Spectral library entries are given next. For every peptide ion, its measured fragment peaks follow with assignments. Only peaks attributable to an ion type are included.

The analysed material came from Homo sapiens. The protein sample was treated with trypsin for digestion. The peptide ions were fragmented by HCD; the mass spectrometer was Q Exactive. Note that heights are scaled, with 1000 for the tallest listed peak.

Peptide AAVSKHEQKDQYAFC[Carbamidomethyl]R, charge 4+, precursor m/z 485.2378
110.071 = 232 <H immonium>
115.087 = 937 <a2>
120.081 = 181 <F immonium>
136.075 = 254 <Y immonium>
143.081 = 487 <b2>
143.118 = 417 <AV-CO internal>
157.108 = 94 <y1-H2O>
171.112 = 112 <AV internal>
175.119 = 207 <y1>
216.134 = 303 <SK internal>
244.093 = 72 <DQ internal>
267.108 = 179 <HE internal>
318.123 = 111 <y2-NH3>
335.149 = 219 <y2>
482.217 = 823 <y3>
494.556 = 249 <y11+++>
537.255 = 65 <y12+++>
537.590 = 92 <y12+++ M+1>
544.251 = 87 <y8++>
553.254 = 1000 <y4>
566.265 = 394 <y13+++>
599.288 = 413 <y14+++>
599.773 = 67 <y9-NH3++>
622.966 = 228 <y15+++>
663.796 = 123 <y10-H2O++>
664.297 = 134 <y10-H2O++ M+1>
672.802 = 114 <y10++>
716.316 = 610 <y5>
732.822 = 82 <y11-NH3++>
741.331 = 666 <y11++>
805.378 = 94 <y12++>
827.349 = 206 <y6-NH3>
844.374 = 326 <y6>
848.894 = 232 <y13++>
959.401 = 351 <y7>
1087.494 = 117 <y8>
1215.556 = 124 <y9>
Certainty: 99%